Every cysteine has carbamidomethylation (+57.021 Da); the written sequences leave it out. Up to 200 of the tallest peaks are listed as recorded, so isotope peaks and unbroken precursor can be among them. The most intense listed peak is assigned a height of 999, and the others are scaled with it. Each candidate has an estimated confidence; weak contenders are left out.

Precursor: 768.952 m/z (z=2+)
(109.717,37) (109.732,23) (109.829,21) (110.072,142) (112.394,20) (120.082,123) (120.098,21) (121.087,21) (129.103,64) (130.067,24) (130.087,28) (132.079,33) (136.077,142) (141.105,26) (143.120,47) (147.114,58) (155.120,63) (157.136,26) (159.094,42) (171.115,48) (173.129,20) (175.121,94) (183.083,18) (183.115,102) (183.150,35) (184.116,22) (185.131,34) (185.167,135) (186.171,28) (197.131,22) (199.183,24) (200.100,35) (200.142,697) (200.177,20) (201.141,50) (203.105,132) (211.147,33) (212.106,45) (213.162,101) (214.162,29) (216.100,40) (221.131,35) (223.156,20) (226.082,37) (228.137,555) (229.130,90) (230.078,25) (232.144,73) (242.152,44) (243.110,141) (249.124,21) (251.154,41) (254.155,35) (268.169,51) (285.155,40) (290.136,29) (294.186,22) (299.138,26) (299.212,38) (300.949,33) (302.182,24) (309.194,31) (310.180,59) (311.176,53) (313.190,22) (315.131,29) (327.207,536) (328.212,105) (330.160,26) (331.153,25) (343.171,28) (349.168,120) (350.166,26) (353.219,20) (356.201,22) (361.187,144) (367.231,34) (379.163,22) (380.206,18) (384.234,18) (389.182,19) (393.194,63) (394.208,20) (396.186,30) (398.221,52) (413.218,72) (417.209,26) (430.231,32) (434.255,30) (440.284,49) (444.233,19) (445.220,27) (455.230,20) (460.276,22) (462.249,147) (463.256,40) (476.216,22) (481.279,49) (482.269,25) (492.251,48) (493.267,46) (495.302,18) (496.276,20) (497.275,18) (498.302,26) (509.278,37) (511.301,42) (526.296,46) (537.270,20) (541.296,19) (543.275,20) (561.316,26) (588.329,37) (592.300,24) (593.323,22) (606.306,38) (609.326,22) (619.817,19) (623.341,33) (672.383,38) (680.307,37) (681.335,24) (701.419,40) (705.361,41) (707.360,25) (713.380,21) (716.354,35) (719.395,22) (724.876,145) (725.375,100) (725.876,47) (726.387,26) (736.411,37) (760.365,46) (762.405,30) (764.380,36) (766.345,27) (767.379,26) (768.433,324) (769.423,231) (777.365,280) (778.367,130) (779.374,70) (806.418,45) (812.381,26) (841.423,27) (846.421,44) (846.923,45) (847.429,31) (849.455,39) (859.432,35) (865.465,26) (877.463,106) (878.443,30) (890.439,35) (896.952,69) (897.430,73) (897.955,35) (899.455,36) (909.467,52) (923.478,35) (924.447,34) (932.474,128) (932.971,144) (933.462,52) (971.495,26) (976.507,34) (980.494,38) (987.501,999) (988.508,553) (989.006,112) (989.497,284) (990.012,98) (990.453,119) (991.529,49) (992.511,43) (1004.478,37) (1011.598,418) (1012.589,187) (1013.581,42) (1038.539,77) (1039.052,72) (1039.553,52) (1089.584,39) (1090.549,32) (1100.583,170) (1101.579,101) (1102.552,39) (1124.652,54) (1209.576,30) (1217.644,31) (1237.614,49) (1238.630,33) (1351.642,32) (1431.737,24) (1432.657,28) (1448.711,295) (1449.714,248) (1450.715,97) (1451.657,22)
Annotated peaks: 147.114 = y(1) +K; 460.276 = y(4) +ALE; 588.329 = y(5) +Q; 701.419 = y(6) +I; 1011.598 = y(9) +PNV; 1124.652 = y(10) +L; 171.115 = b(2) +GI; 285.155 = b(3) +N; 413.218 = b(4) +Q; 526.296 = b(5) +L; 623.341 = b(6) +P; 129.103 = y(1)-H2O; 130.087 = y(1)-NH3; 396.186 = b(4)-NH3; 509.278 = b(5)-NH3; 719.395 = b(7)-H2O; 143.120 = a(2); 498.302 = a(5)
Likeliest peptide: GINQLPNVIQALEK, 40%
Observed mass: 1535.889 Da

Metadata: Species of origin: Homo sapiens. Sample details: strain: HK-2; material: cells. Digest: trypsin. Run on Q Exactive, fragmented with HCD.